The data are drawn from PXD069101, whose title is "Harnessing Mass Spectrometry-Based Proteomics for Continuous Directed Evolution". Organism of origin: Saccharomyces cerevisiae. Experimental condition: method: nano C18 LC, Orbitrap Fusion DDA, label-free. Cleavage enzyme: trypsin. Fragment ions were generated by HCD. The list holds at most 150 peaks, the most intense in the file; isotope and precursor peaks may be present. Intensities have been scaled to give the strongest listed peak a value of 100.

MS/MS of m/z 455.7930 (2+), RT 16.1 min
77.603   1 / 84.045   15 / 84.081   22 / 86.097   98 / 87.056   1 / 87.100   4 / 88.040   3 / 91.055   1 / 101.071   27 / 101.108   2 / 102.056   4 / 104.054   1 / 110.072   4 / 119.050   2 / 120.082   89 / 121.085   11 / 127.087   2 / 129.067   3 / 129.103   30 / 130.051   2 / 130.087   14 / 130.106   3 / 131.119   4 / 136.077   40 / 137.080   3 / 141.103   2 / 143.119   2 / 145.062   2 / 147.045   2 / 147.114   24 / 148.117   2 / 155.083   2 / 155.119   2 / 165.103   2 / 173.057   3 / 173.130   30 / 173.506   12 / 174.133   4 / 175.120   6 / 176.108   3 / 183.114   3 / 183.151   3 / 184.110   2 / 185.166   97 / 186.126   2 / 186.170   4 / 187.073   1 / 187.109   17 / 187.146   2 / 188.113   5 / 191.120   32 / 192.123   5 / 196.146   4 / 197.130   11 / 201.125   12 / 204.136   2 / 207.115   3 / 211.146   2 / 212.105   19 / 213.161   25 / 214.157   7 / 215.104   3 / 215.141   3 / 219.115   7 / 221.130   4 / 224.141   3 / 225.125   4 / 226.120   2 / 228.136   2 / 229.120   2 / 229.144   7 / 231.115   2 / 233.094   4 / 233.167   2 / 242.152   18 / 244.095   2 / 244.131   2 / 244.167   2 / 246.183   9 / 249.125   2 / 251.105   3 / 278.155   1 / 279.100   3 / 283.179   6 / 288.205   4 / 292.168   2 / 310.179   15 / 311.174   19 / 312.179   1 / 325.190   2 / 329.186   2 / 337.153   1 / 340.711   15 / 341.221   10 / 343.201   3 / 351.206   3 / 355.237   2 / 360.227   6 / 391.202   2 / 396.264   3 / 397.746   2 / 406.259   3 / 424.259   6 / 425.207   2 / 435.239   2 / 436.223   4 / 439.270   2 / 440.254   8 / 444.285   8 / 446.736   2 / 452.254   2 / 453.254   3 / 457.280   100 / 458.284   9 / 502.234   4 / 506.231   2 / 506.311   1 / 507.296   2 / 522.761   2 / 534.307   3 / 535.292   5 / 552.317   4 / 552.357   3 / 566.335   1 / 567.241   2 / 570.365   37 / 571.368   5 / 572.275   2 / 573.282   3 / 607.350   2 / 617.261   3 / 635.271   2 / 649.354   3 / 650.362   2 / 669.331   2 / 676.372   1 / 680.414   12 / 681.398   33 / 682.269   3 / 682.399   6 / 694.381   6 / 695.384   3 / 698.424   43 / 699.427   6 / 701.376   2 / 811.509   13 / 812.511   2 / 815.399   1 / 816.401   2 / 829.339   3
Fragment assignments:
- imm. Q-NH3, 84.045
- imm. K-NH3, 84.081
- imm. L/I, 86.097
- imm. N, 87.056
- imm. L/I M+1, 87.100
- imm. Q, 101.071
- imm. K, 101.108
- y1-H2O, 129.103
- y1-NH3, 130.087
- y1-H2O M+1, 130.106
- y1, 147.114
- y1 M+1, 148.117
- internal-LP-CO, 183.151
- internal-PN-CO, 184.110
- a2, 185.166
- a2 M+1, 186.170
- internal-LP, 211.146
- internal-PN, 212.105
- b2, 213.161
- internal-LQ-CO, 214.157
- y4 2+, 229.144
- internal-LQ, 242.152
- y2, 246.183
- internal-PNV, 311.174
- internal-PNV M+1, 312.179
- internal-LPN, 325.190
- b3, 341.221
- y3-NH3, 343.201
- internal-LQL, 355.237
- y3, 360.227
- y7-NH3 2+, 397.746
- y7 2+, 406.259
- internal-LPNV, 424.259
- y4-H2O, 439.270
- y4-NH3, 440.254
- y5, 570.365
- y5 M+1, 571.368
- y6-NH3, 681.398
- y6-NH3 M+1, 682.399
- y6, 698.424
- y6 M+1, 699.427
- y7, 811.509
- y7 M+1, 812.511
Leading candidate: VLQLPNVK (confident)
Elemental formula: C42H75N11O11; Calculated monoisotopic mass: 909.5648 Da; Precursor mass error: +7.3 ppm; Bonds covered: 7 of 7; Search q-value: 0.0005; Source protein: Thiamine thiazole synthase (THI4, P32318); Species: Saccharomyces cerevisiae; Observed mass: 909.571 Da; Stretches of unproven order: none